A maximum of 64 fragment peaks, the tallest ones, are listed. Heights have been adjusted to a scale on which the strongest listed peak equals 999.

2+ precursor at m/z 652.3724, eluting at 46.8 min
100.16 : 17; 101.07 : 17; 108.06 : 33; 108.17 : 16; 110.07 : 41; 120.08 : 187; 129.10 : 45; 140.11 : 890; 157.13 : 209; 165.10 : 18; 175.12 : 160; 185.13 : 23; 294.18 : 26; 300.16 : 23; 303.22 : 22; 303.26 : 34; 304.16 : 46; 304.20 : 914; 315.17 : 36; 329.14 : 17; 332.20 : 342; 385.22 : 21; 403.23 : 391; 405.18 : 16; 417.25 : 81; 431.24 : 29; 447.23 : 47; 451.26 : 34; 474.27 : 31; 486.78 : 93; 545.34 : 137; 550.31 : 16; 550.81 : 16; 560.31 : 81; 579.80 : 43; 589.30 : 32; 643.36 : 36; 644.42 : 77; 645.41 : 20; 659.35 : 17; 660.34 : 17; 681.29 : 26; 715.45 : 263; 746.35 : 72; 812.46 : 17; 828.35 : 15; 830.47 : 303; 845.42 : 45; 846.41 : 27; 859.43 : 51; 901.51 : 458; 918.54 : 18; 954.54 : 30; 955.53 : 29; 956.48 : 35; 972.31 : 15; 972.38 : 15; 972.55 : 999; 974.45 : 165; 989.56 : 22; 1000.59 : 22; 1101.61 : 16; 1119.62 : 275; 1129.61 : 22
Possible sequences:
1. K[Propionyl]FAADAVKLER [90%]
Modified residues: propionylation on K1
Elemental formula: C59H98N16O17
Monoisotopic mass: 1302.7296 Da
Mass error: +0.5 ppm
Cleavages seen: 10 of 10
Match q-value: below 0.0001
Protein's organism: Homo sapiens
Residues the ladder does not order: none
What each peak is:
  972.55 y(9)+
  304.20 a(2)+
  901.51 y(8)+
  403.23 b(3)+
  332.20 b(2)+
  830.47 y(7)+
  1119.62 y(10)+
  715.45 y(6)+
  157.13 a(1)+
  120.08 imm. F
  175.12 y(1)+
  545.34 y(4)+
  486.78 y(9)++
  417.25 y(3)+
  560.31 y(10)++
  304.16 y(2)+
  315.17 b(2)-NH3+
  451.26 y(8)++
  589.30 b(5)+
  474.27 b(4)+
  954.54 y(9)-H2O+
  955.53 y(9)-NH3+
  1000.59 b(9)+
  385.22 b(3)-H2O+
  812.46 y(7)-H2O+
  660.34 b(6)+
  1101.61 y(10)-H2O+
  405.18 int FAAD

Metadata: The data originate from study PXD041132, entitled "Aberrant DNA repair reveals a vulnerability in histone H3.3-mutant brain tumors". The sample is from Homo sapiens. Sample conditions: strain: U2OS; material: cells (histone gel bands from total extract). Protease used: trypsin. Acquisition: HCD on Q Exactive HF.